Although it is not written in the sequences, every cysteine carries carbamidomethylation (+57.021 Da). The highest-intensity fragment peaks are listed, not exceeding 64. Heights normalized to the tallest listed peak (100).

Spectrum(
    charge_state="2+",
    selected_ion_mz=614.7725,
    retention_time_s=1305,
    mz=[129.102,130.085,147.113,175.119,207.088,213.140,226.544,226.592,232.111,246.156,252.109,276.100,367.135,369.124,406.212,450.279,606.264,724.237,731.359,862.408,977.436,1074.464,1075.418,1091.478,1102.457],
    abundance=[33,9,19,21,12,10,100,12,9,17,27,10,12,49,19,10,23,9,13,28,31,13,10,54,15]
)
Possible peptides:
1. HNDMNELEAR - 0.99
PTMs: none | Molecular formula: C48H77N17O19S | Explained intensity: 39% | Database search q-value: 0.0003 | Observed mass: 1227.530 Da | Residues the ladder does not order: M4-E8
Peak labels: {"y1": 175.119, "y2": 246.156, "b2": 252.109, "b3": 367.135, "precursor-NH3²⁺": 606.264, "b6-NH3": 724.237, "y7": 862.408, "y8": 977.436, "y9": 1091.478}

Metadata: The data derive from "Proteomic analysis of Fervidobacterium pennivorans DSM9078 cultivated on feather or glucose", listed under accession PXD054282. Biological source: Fervidobacterium pennivorans DSM 9078. The peptides come from proteins digested with trypsin. Measurements were performed with Orbitrap Exploris 480 as the instrument.